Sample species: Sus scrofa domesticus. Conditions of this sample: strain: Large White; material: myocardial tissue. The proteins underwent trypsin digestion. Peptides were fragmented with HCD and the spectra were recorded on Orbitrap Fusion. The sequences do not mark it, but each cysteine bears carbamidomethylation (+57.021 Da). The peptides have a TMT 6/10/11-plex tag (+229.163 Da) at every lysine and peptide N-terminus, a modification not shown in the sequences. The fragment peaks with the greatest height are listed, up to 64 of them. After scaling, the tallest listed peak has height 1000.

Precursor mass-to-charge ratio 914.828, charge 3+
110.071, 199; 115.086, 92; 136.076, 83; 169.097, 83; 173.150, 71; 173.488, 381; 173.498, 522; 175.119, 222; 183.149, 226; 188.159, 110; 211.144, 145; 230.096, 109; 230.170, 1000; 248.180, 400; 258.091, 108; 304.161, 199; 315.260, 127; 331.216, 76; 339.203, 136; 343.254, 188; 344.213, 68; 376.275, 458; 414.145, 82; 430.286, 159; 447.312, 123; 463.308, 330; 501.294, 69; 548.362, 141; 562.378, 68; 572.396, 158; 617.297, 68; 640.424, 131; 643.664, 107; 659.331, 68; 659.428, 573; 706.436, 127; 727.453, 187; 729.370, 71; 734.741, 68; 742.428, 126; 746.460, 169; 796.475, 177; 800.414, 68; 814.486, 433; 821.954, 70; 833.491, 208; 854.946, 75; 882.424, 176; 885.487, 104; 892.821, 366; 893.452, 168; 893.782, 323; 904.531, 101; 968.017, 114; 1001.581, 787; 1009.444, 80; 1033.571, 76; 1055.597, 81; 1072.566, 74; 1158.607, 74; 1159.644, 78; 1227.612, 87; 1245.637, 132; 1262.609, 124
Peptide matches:
- ISPLSSPCSSPLQGTPASSPVSK (99%)
Molecular formula: C113[13C]8H202N28[15N]2O39S | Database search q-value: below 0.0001 | Precursor neutral mass: 2741.462 Da
Peak assignments: 230.170 (cleaved tag) | 315.260 (a1) | 339.203 (internal PLQ) | 343.254 (b1) | 376.275 (y1) | 430.286 (b2) | 463.308 (y2) | 501.294 (y8^2) | 562.378 (y3) | 640.424 (b4) | 659.428 (y4) | 727.453 (b5) | 746.460 (y5) | 796.475 (b6-H2O) | 814.486 (b6) | 833.491 (y6) | 904.531 (y7) | 1001.581 (y8) | 1158.607 (b9) | 1159.644 (y10) | 1227.612 (b10-H2O) | 1245.637 (b10)